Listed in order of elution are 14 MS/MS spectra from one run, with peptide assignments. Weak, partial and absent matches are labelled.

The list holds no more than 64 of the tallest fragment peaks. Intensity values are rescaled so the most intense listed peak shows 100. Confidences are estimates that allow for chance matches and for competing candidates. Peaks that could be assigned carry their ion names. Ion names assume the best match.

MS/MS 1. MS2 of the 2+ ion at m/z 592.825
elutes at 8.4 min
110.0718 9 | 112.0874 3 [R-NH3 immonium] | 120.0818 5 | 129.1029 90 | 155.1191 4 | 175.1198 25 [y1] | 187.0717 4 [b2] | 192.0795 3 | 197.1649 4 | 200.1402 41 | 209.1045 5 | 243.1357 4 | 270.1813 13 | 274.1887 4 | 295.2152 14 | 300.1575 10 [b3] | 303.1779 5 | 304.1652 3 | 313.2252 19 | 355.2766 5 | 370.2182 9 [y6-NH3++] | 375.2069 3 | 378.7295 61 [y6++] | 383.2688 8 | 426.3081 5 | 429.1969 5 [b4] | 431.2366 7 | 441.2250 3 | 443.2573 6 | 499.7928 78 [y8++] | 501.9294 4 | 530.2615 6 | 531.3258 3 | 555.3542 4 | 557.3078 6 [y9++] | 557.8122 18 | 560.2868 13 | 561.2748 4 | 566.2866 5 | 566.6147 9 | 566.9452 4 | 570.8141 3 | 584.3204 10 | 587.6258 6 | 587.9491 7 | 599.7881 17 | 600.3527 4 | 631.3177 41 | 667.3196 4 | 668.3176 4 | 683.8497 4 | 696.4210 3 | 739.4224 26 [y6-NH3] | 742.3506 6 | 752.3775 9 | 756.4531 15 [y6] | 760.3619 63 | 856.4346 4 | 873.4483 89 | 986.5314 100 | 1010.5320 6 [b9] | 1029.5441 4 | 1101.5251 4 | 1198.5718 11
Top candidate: ADLEPQTVRR
ID confidence: 80%
Measured neutral mass: 1183.635 Da

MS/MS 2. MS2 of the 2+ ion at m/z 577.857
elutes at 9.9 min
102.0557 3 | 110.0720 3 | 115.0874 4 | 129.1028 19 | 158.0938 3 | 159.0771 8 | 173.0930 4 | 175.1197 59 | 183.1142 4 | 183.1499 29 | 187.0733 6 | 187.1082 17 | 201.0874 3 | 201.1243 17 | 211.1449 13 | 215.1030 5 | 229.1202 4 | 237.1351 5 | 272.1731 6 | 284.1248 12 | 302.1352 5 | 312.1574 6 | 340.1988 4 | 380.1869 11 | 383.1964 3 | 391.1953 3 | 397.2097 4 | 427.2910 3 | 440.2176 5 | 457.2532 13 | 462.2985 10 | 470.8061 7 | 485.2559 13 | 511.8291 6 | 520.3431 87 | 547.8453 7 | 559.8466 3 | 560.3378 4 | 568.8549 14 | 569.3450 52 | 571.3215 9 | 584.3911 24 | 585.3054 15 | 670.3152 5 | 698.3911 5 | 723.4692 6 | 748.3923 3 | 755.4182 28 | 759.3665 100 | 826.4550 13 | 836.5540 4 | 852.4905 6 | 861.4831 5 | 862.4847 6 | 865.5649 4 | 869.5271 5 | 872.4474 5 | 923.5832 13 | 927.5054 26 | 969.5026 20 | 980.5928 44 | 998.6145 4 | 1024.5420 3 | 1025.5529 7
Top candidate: unassigned
Measured neutral mass: 1153.699 Da
Some peaks fit a peptide that may have been co-isolated: EVTAGLQGQPR/2 at m/z 578.31, with 175.1197 [y1], 229.1202 [b2], 272.1731 [y2], 457.2532 [y4], 698.3911 [y6], 755.4182 [y7], 826.4550 [y8], 927.5054 [y9]

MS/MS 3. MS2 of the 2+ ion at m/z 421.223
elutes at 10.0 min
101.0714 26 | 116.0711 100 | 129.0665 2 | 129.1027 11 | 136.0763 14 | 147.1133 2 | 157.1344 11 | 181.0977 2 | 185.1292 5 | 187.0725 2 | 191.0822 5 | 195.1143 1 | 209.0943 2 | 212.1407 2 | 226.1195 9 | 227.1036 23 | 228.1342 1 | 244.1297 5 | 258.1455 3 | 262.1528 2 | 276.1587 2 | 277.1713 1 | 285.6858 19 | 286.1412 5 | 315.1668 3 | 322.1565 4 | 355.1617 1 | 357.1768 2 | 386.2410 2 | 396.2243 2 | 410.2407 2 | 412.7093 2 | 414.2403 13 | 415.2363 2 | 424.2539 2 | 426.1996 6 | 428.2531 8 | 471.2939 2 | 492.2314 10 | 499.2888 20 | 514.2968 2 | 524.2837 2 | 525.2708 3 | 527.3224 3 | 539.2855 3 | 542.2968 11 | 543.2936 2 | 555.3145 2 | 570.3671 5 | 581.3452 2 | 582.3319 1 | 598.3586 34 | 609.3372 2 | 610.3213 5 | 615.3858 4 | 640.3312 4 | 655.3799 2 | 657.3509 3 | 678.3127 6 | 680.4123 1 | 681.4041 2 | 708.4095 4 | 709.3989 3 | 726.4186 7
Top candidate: unassigned
Measured neutral mass: 840.431 Da

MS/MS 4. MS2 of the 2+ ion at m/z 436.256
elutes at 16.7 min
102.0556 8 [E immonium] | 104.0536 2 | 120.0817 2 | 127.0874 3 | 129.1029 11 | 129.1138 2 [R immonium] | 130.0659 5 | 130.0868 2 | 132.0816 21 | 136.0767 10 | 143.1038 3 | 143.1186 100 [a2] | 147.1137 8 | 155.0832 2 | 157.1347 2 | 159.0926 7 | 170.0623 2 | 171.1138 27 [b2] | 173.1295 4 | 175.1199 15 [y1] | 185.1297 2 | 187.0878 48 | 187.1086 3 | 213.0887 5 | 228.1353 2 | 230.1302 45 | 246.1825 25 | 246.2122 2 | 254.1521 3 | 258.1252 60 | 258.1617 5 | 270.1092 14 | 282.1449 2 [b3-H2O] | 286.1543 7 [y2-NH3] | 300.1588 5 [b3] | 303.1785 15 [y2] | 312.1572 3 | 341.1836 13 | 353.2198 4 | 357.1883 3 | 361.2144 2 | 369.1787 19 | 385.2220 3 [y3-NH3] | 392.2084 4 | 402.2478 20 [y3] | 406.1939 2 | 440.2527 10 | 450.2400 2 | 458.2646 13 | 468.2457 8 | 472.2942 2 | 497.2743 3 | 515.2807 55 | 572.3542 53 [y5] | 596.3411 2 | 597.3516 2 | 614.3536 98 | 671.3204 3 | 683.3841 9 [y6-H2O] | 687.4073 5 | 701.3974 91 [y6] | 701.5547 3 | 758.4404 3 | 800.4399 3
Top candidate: GIEGLVQR
ID confidence: 70%
Measured neutral mass: 870.497 Da

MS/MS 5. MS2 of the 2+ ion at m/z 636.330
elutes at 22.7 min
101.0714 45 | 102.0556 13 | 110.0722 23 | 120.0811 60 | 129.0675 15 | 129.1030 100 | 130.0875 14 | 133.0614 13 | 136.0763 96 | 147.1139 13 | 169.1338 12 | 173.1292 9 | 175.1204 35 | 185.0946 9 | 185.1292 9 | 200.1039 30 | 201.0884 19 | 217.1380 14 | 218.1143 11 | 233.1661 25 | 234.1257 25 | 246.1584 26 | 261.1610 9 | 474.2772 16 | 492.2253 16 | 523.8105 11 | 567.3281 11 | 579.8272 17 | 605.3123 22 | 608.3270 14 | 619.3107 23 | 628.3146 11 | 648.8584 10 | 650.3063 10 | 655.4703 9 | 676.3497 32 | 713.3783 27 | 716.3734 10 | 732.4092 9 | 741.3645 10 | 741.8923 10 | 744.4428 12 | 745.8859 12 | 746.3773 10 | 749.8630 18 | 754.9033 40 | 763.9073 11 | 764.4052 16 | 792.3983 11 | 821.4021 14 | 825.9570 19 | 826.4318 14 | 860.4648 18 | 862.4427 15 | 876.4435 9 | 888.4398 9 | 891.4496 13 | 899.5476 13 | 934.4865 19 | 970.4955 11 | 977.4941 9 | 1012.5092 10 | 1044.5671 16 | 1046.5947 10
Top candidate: none found
Measured neutral mass: 1270.645 Da

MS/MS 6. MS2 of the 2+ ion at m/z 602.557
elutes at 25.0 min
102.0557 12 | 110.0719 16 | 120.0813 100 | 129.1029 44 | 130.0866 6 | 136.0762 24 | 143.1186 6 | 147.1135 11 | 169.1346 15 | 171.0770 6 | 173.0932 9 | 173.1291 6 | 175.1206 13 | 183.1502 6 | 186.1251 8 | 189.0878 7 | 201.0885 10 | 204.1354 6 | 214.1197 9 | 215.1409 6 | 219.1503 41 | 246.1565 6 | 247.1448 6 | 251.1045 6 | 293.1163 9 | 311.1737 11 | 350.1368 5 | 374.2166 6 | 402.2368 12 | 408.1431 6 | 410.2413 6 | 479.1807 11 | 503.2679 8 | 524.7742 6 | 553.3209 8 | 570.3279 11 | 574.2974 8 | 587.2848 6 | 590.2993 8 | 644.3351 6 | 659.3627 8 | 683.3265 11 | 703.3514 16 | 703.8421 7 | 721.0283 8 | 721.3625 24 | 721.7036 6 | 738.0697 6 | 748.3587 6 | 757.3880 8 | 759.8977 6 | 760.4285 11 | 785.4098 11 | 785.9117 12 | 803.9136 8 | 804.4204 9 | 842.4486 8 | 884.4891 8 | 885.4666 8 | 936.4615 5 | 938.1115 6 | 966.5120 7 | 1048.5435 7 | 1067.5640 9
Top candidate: unknown
Measured neutral mass: 1203.099 Da

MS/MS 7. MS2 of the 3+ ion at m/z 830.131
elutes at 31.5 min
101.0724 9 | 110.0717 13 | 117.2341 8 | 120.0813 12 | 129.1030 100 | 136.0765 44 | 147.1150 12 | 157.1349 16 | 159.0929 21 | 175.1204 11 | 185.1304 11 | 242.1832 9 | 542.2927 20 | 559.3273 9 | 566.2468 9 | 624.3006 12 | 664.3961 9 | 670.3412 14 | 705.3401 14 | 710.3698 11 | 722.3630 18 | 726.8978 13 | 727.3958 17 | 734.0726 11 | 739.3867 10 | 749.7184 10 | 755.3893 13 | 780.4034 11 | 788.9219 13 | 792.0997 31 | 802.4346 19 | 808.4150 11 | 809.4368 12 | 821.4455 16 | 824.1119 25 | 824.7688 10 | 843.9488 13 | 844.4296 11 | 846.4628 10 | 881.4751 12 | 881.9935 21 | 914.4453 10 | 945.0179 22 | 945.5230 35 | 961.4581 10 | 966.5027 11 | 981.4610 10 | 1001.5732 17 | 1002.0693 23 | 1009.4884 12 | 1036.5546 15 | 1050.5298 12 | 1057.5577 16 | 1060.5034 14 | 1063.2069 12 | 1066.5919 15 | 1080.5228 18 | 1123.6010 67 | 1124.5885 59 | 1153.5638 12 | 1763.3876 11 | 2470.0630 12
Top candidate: unidentified
Measured neutral mass: 2487.371 Da

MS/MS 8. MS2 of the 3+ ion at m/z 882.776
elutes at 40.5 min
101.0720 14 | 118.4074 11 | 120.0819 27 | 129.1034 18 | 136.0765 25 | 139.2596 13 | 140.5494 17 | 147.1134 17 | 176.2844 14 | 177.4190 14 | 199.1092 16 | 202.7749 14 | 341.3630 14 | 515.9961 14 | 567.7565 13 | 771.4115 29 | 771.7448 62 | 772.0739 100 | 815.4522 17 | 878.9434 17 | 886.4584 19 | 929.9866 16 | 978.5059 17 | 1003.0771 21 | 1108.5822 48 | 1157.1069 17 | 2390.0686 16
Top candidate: unknown
Measured neutral mass: 2645.306 Da

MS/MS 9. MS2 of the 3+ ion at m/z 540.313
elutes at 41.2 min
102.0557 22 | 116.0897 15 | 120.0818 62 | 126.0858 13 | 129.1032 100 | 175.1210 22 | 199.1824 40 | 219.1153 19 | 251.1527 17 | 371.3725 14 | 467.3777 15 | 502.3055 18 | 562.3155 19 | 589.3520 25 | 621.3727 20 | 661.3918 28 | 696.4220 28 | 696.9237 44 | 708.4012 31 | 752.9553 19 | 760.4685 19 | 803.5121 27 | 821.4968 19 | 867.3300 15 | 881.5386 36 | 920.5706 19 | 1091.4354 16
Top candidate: no confident match
Measured neutral mass: 1617.917 Da

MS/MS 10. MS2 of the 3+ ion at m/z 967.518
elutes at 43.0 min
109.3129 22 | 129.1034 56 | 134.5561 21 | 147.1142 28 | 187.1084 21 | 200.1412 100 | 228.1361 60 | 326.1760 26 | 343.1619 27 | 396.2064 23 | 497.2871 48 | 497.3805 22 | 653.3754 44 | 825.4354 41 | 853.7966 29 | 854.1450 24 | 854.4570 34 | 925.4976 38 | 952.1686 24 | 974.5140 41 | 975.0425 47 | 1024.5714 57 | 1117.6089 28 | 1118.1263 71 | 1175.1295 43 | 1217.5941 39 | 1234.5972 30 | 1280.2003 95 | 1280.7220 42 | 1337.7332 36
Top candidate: no peptide assigned
Measured neutral mass: 2899.532 Da

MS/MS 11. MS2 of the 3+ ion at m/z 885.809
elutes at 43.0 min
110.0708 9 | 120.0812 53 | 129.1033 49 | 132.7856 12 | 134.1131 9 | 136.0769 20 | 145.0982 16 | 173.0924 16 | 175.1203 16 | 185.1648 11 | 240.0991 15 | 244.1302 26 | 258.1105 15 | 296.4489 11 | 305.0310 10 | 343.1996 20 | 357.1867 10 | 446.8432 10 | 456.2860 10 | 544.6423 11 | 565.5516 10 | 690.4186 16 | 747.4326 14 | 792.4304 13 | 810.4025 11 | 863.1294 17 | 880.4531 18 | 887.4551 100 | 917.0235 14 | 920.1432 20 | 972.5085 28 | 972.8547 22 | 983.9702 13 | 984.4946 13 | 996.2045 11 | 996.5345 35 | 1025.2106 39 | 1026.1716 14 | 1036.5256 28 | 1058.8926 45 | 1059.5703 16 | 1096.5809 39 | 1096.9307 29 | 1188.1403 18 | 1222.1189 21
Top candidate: unassigned
Measured neutral mass: 2654.405 Da

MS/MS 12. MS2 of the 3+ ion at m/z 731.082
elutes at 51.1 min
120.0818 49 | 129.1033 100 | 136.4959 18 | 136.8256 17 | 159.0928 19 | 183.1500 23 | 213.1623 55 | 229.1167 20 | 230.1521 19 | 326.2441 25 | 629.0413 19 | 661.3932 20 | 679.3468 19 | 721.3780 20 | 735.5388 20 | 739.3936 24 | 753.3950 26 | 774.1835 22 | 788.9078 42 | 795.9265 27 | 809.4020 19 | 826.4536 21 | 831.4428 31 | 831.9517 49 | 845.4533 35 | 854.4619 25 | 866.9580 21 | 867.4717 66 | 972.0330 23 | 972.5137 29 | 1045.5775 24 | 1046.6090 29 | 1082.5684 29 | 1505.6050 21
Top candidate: no reliable match
Measured neutral mass: 2190.224 Da

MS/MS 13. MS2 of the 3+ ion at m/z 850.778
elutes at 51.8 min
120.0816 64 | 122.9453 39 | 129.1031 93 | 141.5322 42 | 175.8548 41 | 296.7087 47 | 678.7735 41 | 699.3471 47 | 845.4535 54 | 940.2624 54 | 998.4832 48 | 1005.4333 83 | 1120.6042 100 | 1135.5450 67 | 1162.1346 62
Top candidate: unassigned
Measured neutral mass: 2549.312 Da

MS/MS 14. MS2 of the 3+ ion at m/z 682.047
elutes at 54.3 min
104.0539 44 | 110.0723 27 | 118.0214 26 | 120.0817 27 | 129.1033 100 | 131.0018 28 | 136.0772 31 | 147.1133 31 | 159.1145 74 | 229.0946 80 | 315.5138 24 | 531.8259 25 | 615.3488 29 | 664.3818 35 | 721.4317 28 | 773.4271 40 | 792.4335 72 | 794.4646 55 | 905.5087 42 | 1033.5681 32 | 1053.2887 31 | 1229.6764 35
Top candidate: no reliable match
Measured neutral mass: 2043.119 Da

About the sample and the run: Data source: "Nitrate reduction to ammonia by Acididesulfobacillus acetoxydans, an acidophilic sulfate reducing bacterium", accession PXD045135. The sample comes from Acididesulfobacillus acetoxydans. Conditions of this sample: strain: DSM 29876; material: cells; medium: anoxic basal medium with glycerol and yeast extract; time: mid-exponential phase; treatment: nitrate as electron acceptor (20 mM nitrate). Digest: trypsin. Which instrument and fragmentation? Orbitrap Exploris 480 and HCD.